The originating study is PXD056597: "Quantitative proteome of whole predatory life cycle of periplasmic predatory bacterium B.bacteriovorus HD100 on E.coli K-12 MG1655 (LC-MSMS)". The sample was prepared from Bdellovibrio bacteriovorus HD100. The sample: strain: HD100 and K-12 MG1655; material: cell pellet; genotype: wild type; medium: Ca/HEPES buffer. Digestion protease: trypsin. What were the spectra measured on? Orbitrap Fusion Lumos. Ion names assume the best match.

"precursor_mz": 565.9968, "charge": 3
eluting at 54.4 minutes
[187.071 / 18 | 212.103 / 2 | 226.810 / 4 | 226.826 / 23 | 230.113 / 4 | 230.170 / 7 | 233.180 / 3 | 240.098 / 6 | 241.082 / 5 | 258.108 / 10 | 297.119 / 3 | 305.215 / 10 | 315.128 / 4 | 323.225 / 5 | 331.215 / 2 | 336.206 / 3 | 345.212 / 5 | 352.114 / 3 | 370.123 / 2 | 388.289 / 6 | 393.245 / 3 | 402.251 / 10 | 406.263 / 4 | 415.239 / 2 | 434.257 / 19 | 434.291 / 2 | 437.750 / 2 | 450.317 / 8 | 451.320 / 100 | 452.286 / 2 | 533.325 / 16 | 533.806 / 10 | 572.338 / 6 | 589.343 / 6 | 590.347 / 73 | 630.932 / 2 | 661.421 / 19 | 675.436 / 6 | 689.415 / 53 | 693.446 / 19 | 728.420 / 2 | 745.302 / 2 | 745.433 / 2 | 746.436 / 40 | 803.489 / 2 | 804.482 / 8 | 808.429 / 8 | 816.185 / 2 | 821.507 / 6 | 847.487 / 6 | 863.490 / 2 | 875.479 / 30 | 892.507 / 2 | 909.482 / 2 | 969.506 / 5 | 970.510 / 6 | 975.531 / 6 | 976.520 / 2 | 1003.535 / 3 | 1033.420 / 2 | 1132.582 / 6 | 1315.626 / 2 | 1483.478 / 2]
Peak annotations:
y1: 451.320
y3: 693.446
y4: 821.507
b1: 434.257
b2: 533.325
b3: 590.347
b4: 689.415
b5: 746.436
b6: 875.479
b7: 1003.535
b8: 1132.582
y1-NH3: 434.291
y3-H2O: 675.436
y4-H2O: 803.489
y4-NH3: 804.482
y4-H2O 2+: 402.251
b3-H2O: 572.338
b5-H2O: 728.420
a1: 406.263
a4: 661.421
a6: 847.487
GE internal: 187.071
EQ-CO internal: 230.113
EQ-H2O internal: 240.098
EQ internal: 258.108
GEQ-H2O internal: 297.119
GEQ internal: 315.128
whole tag: 305.215
Ranking:
1) [TMTpro]-EVGVGEQEIK[TMTpro] 0.99
Error: -0.8 ppm
Matched intensity: 76%
Species: Bdellovibrio bacteriovorus
Observed mass: 1694.969 Da
Order not shown by the fragments: none